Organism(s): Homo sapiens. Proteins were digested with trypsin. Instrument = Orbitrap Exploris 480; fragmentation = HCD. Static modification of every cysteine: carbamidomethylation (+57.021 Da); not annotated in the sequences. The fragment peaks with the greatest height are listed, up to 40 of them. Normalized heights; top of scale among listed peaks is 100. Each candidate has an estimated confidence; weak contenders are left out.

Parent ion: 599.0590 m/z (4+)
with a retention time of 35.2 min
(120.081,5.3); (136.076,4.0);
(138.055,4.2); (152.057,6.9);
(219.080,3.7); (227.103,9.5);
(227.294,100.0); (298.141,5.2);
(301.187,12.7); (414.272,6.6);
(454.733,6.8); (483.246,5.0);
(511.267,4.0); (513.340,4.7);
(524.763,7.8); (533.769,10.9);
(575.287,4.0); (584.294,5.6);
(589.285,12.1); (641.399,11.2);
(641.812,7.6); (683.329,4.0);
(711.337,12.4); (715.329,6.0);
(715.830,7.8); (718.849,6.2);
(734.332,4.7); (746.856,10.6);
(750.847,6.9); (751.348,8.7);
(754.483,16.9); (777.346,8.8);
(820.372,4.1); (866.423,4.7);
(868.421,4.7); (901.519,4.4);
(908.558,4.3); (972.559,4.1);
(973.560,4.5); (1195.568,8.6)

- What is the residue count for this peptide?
  Its length is 22 residues.

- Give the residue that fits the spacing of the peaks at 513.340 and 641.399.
  They sit 128.059 apart, and that matches glutamine (Q) (residue mass 128.059).

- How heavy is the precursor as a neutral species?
  Computed: 2392.207 Da. Method: (m/z − 1.00728) × 4.

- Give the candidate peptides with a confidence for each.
  ARVHVSEEGTEPEAM[+15.9949]LQVLGPK [99%]

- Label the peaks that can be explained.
  y3	301.187
y4	414.272
y5	513.340
y6	641.399
y7	754.483
y8	901.519
y9	972.559
b8^2	454.733
b9^2	483.246
b10^2	533.769
b11	1195.568
b13^2	711.337
b14^2	746.856
b15^2	820.372
y9-CH4SO	908.558
b10-H2O^2	524.763
b11-H2O^2	589.285
internal-PEA	298.141
y9 iso1	973.560